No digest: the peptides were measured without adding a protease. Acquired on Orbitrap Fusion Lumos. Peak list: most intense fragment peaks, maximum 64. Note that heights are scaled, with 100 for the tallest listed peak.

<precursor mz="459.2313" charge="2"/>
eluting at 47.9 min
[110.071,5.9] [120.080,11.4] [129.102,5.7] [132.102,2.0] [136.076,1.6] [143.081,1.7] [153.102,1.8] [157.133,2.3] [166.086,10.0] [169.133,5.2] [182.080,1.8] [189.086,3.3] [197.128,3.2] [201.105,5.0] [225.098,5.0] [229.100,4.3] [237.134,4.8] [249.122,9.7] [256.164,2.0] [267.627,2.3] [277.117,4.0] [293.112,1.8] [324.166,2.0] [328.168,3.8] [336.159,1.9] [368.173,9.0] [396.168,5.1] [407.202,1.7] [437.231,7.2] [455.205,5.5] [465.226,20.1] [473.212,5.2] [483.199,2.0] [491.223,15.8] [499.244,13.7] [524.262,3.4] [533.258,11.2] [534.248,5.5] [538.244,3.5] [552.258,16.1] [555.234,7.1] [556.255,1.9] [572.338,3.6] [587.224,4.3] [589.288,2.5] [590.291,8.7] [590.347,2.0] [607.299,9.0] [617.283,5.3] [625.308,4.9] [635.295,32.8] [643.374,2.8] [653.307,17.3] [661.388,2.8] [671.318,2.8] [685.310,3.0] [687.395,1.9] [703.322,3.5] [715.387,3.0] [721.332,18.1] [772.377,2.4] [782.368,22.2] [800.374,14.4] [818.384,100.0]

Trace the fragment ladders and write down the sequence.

Charge 2+ and m/z 459.2313 put the neutral mass of the precursor at 916.448 Da.

y ladder, starting at 19.018 for water plus a proton, read from the C-terminus:
y1 166.086: +147.068 = F
y 491.223: +325.137 = residues left unassigned
y 590.291: +99.068 = V
y 721.332: +131.041 = M
y 818.384: +97.052 = P
The whole peptide (MH+) lies 99.07 above the last y ion, matching V

b ions, from the N-terminus, starting at a proton (1.007):
b2 197.128: +196.121 = perhaps P + V (order unknown)
b3 328.168: +131.040 = M

These singly charged ions give only part of the sequence: VPMV<gap 325.137>F.

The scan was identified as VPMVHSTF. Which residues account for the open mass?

325.137 Da is HST, whose residues add up to 325.139.
The peptide's calculated mass is 916.448 Da.

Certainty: 0.99
Ions assigned:
mz,ion
166.086,y1
491.223,y4
590.291,y5
721.332,y6
818.384,y7
197.128,b2
328.168,b3
249.122,y2-18
473.212,y4-18
703.322,y6-18
800.374,y7-18
169.133,a2
189.086,int ST
201.105,int PM-28
225.098,int HS
229.100,int PM
237.134,int VH
324.166,int VHS
368.173,int MVH
455.205,int MVHS
465.226,int PMVH
552.258,int PMVHS
653.307,int PMVHST
110.071,imm H
120.080,imm F